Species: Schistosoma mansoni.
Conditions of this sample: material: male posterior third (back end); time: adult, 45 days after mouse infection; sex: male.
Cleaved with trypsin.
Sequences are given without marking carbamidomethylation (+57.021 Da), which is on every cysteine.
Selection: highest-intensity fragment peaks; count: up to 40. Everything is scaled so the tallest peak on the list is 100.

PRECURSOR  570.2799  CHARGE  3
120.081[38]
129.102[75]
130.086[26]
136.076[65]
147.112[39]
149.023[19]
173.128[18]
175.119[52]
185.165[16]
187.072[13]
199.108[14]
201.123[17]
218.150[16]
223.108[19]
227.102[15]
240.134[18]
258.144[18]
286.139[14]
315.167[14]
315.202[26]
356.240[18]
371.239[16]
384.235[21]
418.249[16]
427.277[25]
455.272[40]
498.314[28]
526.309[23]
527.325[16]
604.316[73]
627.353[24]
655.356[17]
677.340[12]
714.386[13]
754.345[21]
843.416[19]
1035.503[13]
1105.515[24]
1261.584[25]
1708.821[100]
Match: VRELESEFDGESRR
Reliability: 0.90
Formula: C70H113N23O27
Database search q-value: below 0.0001
Measured neutral mass: 1707.818 Da
Residues whose order the peaks leave open: V1-E5, F8-D9, G10-E11, S12-R13
Peak annotations: 1708.821 (parent), 604.316 (y5), 175.119 (y1), 120.081 (b2-NH3++), 1105.515 (b9), 627.353 (b5), 843.416 (b7), 418.249 (y3), 714.386 (b6)